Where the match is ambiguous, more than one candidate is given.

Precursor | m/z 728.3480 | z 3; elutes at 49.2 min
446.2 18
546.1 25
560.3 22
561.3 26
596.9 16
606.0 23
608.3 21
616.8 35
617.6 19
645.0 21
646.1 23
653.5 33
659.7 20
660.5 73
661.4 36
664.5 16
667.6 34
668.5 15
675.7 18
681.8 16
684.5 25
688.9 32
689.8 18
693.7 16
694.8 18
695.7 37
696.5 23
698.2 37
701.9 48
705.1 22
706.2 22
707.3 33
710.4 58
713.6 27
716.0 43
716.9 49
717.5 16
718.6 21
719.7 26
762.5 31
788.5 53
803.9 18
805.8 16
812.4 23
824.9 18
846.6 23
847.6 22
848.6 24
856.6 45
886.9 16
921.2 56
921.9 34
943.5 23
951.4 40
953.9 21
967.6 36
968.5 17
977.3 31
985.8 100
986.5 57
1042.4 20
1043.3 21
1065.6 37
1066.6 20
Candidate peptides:
* VNEETM[+15.9949]RELNYQVDELGK (confidence 99%)
Monoisotopic mass: 2182.0212 Da
Mass error: +0.4 ppm
Matched intensity: 35%
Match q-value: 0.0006
Peak assignments:
  446.2 y_4
  561.3 y_5
  616.8 b_10(2+)
  660.5 y_6
  661.4 y_6 13C
  695.7 y_17(3+)
  698.2 b_11(2+)
  762.5 b_12(2+)
  788.5 y_7
  856.6 y_14(2+)
  921.2 y_15(2+)
  951.4 y_8
  985.8 y_16(2+)
  1042.4 y_17(2+)
  1065.6 y_9
  1066.6 y_9 13C

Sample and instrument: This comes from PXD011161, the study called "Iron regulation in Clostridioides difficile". This sample is of Clostridioides difficile 050-P50-2011 origin. The digestion used trypsin. Measured on LTQ Orbitrap Elite (CID). Low-resolution MS/MS; allow 0.5 m/z on fragment masses.